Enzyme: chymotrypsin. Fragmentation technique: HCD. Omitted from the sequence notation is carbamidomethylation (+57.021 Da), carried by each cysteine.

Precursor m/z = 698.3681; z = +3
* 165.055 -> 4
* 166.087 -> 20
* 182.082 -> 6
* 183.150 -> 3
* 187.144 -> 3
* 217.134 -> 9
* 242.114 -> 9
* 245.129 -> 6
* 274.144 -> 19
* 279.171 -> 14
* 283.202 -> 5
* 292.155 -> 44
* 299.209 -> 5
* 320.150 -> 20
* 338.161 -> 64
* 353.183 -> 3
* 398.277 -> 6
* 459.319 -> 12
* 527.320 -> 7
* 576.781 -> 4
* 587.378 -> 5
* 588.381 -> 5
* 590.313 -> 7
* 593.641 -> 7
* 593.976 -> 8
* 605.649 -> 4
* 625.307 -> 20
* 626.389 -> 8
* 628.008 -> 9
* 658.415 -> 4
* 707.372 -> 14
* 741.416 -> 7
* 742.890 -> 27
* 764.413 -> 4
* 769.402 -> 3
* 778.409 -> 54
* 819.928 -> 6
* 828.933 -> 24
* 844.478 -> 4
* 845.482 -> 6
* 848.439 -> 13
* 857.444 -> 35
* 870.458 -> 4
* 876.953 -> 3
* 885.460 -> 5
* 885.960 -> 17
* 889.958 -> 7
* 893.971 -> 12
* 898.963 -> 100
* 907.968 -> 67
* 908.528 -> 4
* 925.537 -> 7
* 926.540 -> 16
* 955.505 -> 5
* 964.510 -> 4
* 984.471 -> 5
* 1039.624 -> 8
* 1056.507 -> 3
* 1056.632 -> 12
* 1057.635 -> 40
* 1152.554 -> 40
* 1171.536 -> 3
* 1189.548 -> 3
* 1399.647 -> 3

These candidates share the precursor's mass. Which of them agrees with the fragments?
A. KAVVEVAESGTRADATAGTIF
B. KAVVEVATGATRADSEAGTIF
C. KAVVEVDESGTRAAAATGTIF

Select C (KAVVEVDESGTRAAAATGTIF). The matched b and y ions number 12 for A, 11 for B and 15 for C.

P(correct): 0.99
Peak labels: 166.087: y1; 279.171: y2; 299.209: b3; 398.277: b4; 527.320: b5; 626.389: b6; 707.372: b14^2; 741.416: b7; 742.890: b15^2; 769.402: b16-H2O^2; 778.409: b16^2; 819.928: b17-H2O^2; 828.933: b17^2; 848.439: b18-H2O^2; 857.444: b18^2; 870.458: b8; 898.963: b19-H2O^2; 907.968: b19^2; 955.505: b20-H2O^2; 964.510: b20^2